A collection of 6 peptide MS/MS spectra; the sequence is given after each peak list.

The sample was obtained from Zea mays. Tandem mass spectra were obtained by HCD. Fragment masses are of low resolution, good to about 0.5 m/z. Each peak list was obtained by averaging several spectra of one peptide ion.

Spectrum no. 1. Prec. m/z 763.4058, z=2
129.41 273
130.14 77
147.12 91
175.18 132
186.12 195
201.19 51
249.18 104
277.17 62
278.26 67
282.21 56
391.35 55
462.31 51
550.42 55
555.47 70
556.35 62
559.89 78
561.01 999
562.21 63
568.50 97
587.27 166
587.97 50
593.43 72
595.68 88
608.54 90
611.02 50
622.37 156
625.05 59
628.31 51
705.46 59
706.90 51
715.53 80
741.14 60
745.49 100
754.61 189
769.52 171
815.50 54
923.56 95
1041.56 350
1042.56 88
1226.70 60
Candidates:
1. ISVGKPEHTDALMK - 99%
What each peak is: y1 +K at 147.12, y2 +M at 278.26, y3 +L at 391.35, y4 +A at 462.31, y7 +HTD at 815.50, y9 +PE at 1041.56, y11 +GK at 1226.70, y13²⁺ +SV at 706.90, b2 +IS at 201.19, b11²⁺ at 568.50, b12²⁺ +L at 625.05, y1-NH3 at 130.14, b3-H2O at 282.21, prec-H2O²⁺ at 754.61, y9 13C at 1042.56

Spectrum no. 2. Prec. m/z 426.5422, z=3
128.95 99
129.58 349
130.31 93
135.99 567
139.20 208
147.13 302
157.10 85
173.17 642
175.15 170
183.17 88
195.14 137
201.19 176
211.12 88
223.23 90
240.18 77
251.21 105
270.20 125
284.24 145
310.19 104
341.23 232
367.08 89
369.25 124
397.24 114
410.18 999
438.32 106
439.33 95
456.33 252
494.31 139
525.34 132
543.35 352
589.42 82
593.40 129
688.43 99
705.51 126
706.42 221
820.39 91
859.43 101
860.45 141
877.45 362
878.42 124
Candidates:
1. ISSLGNYSN[Deamidated]GHK - 99%
What each peak is: y1 +K at 147.13, y2 +H at 284.24, y3 +G at 341.23, y4 +N[Deamidated] at 456.33, y5 +S at 543.35, y6 +Y at 706.42, y7 +N at 820.39, y8 +G at 877.45, b2 +IS at 201.19, y4-H2O at 438.32, y5-H2O at 525.34, y8-H2O at 859.43, y8-NH3 at 860.45, b2-H2O at 183.17, b3-H2O at 270.20, a2 at 173.17, Y immonium at 135.99, y8 13C at 878.42

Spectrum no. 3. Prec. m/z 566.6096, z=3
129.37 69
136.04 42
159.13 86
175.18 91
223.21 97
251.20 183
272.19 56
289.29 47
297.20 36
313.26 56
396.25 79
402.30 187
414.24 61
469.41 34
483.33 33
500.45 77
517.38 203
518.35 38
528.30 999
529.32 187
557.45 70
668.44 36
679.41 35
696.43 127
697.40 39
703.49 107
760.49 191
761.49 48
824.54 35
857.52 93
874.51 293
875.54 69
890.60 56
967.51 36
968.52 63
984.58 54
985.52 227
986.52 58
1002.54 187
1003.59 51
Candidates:
1. HLYNPAQNGWDLNR - 99%
What each peak is: y1 +R at 175.18, y2 +N at 289.29, y3 +L at 402.30, y4 +D at 517.38, y5 +W at 703.49, y6 +G at 760.49, y7 +N at 874.51, y8 +Q at 1002.54, b2 +HL at 251.20, b3 +Y at 414.24, b4 +N at 528.30, b5²⁺ +P at 313.26, b6 +A at 696.43, b7 +Q at 824.54, y2-NH3 at 272.19, y7-NH3 at 857.52, y8-H2O at 984.58, y8-NH3 at 985.52, b3-H2O at 396.25, b6-NH3 at 679.41, a2 at 223.21, a6 at 668.44, Y immonium at 136.04, W immonium at 159.13, y4 13C at 518.35, b4 13C at 529.32, b6 13C at 697.40, y6 13C at 761.49, y7 13C at 875.54, y8-NH3 13C at 986.52, y8 13C at 1003.59

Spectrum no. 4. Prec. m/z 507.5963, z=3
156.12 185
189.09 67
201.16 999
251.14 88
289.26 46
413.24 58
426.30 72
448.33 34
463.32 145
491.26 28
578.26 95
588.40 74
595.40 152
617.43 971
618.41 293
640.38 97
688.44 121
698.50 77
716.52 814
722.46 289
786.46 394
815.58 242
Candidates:
1. FSVEDQVVGYIHK - 90%
What each peak is: y5 at 617.43, y6 +V at 716.52, y7 +V at 815.58, b4 at 463.32, b5 +D at 578.26, y6-H2O at 698.50, y5 13C at 618.41

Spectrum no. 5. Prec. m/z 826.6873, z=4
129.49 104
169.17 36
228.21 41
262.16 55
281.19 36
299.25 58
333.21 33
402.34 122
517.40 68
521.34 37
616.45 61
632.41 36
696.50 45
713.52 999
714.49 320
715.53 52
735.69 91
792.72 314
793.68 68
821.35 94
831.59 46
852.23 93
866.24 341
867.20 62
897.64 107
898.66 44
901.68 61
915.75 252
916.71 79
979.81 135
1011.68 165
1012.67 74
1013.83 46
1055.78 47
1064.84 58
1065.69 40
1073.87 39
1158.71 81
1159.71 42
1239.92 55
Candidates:
1. KVTVFQQPHYLQNFVQSTFNALPVDQVR - 99%
Source protein: Phosphoglucomutase, cytoplasmic 1 (P93804)
What each peak is: y3 +QVR at 402.34, y4 +D at 517.40, y5 +V at 616.45, y6 +P at 713.52, y8 +AL at 897.64, y9 +N at 1011.68, y10 +F at 1158.71, b2 +KV at 228.21, b7 at 831.59, b12²⁺ at 735.69, b13²⁺ +N at 792.72, b14²⁺ +F at 866.24, b15²⁺ +V at 915.75, b16²⁺ +Q at 979.81, b18²⁺ +ST at 1073.87, b21²⁺ +FNA at 1239.92, y6-NH3 at 696.50, y15-H2O²⁺ at 852.23, b18-H2O²⁺ at 1064.84, y6 13C at 714.49, y8 13C at 898.66, y9 13C at 1012.67, y10 13C at 1159.71

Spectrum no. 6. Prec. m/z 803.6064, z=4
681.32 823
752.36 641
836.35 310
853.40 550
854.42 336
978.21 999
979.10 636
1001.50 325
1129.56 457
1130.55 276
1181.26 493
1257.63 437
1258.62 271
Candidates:
1. HQC[Carbamidomethyl]SPAATPYGSPQC[Carbamidomethyl]QALQQQC[Carbamidomethyl]C[Carbamidomethyl]HQIR - 90%
Source protein: 16 kDa gamma-zein (P08031)
What each peak is: y7 at 1001.50, y8 +Q at 1129.56, b6 at 681.32, b7 +A at 752.36, b8 +T at 853.40, b8-NH3 at 836.35, y15²⁺ or b18²⁺ at 978.21, y9 or b12 at 1257.63, b8 13C at 854.42, y8 13C at 1130.55